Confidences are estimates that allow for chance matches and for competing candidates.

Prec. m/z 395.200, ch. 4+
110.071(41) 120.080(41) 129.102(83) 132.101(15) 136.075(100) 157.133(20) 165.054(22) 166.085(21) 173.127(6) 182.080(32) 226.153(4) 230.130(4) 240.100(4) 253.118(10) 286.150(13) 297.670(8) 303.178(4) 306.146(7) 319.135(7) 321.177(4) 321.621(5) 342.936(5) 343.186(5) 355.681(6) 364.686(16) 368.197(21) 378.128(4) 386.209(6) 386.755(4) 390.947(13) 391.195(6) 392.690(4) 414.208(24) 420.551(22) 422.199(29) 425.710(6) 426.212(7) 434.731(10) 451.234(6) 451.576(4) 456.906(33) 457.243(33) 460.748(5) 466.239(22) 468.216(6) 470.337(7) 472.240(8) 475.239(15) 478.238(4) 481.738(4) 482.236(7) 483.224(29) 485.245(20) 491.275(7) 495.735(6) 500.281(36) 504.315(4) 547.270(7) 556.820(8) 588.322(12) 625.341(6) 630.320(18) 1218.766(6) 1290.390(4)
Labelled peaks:
182.080  y1+ +Y
319.135  y2+ +H
475.239  y3+ +R
588.322  y4+ +L
368.197  y5++ +F
425.710  y6++ +D
483.224  y7++ +D
547.270  y8++ +K
286.150  b2+ +(+42.01)-SR
414.208  b3+ +Q
485.245  b4+ +A
364.686  b6++ +KD
422.199  b7++ +D
495.735  b8++ +F
630.320  b10++ +LR
420.551  b10+++
466.239  b11+++ +H
468.216  b4-NH3+
355.681  b6-H2O++
386.209  a3+
390.947  precursor-NH3++++
378.128  internal DDF
110.071  imm(H)
120.080  imm(F)
136.075  imm(Y)
391.195  precursor-NH3++++ M+1
Call: (+42.01)-SRQAKDDFLRHY
Conf.: confident
Competing matches: none found
Bond coverage: 10 of 11
Species: Homo sapiens
Observed mass: 1576.771 Da
Stretches of unproven order: S1-R2

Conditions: The sample was sourced from Homo sapiens. Ions fragmented via HCD.